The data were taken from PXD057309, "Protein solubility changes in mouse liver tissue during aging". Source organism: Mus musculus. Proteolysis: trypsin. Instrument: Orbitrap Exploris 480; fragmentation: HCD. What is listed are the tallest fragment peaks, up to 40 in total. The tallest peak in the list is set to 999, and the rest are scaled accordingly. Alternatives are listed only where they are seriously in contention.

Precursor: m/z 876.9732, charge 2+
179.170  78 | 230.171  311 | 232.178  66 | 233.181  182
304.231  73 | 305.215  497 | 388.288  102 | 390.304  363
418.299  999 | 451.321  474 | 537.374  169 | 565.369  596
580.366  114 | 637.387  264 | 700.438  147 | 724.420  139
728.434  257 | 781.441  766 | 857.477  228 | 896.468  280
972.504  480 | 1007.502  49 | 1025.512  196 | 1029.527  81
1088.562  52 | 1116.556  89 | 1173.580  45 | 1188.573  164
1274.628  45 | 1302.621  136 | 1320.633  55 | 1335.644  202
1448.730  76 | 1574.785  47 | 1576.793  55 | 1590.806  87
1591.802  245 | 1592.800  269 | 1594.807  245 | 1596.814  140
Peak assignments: 451.321 y1 +K[TMTpro] | 580.366 y2 +E | 637.387 y3 +G | 724.420 y4 +S | 781.441 y5 +G | 896.468 y6 +D | 1025.512 y7 +E | 1188.573 y8 +Y | 1335.644 y9 +F | 418.299 b1 +[TMTpro]-L | 565.369 b2 +F | 728.434 b3 +Y | 857.477 b4 +E | 972.504 b5 +D | 1029.527 b6 +G | 1116.556 b7 +S | 1173.580 b8 +G | 1302.621 b9 +E | 1007.502 y7-H2O | 390.304 a1 | 537.374 a2 | 700.438 a3 | 1088.562 a7 | 1274.628 a9 | 305.215 whole tag
Best candidate: [TMTpro]-LFYEDGSGEK[TMTpro] 0.99
Modified residues: a TMTpro tag on the N-terminus and a TMTpro tag on K10; Theoretical neutral mass: 1751.9227 Da; Intensity explained: 77%; Backbone bonds with an ion: 9 of 9; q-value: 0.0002; Precursor neutral mass: 1751.932 Da; Residues whose order the peaks leave open: none